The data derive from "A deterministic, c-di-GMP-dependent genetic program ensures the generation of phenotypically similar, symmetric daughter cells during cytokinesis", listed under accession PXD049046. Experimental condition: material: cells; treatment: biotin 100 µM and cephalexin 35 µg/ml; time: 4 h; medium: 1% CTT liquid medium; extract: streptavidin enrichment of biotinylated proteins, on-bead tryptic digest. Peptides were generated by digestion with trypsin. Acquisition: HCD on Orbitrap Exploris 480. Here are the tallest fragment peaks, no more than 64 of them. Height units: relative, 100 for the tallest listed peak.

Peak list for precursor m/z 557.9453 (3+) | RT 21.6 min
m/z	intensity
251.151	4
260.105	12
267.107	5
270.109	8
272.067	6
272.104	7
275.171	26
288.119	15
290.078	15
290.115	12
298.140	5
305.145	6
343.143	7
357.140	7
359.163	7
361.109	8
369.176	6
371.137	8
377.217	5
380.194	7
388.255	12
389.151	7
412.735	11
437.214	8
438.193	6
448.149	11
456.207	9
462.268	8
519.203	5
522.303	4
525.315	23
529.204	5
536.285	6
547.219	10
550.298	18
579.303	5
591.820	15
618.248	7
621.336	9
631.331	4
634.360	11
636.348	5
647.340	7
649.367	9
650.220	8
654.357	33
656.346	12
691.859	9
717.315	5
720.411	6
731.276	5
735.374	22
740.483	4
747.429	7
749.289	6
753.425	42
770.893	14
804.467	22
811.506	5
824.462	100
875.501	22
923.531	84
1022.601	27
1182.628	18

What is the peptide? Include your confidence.
#1 MASAEC[Carbamidomethyl]VVAVEHIAGK (confident, 99%)

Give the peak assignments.
- 275.171: y_3
- 388.255: y_4
- 525.315: y_5
- 654.357: y_6
- 753.425: y_7
- 377.217: y_7^2
- 824.462: y_8
- 412.735: y_8^2
- 923.531: y_9
- 462.268: y_9^2
- 1022.601: y_10
- 1182.628: y_11
- 591.820: y_11^2
- 656.346: y_12^2
- 691.859: y_13^2
- 735.374: y_14^2
- 770.893: y_15^2
- 290.115: b_3
- 749.289: b_7
- 636.348: y_6-18
- 647.340: y_12-18^2
- 272.104: b_3-18
- 343.143: b_4-18
- 251.151: int. HI
- 260.105: int. C[Carbamidomethyl]V
- 267.107: int. EH
- 270.109: int. SAE-18
- 288.119: int. SAE
- 371.137: int. EC[Carbamidomethyl]V-18
- 380.194: int. EHI
- 389.151: int. EC[Carbamidomethyl]V
- 437.214: int. AVEH
- 448.149: int. SAEC[Carbamidomethyl]

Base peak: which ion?
The identity of the m/z 824.462 peak is y_8: the last 8 residues (AVEHIAGK), charge 1+.

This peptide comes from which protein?
Dihydrolipoyl dehydrogenase (BHS09_20770, A0AAE6G222), residues 321 to 336; the same sequence is also encoded elsewhere (other genes: 1).

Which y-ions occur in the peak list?
y3, y4, y5, y6, y7, y8, y9, y10, y11, y12, y13, y14 and y15.

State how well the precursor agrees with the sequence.
A theoretical m/z of 557.9446 puts the error at +1.2 ppm.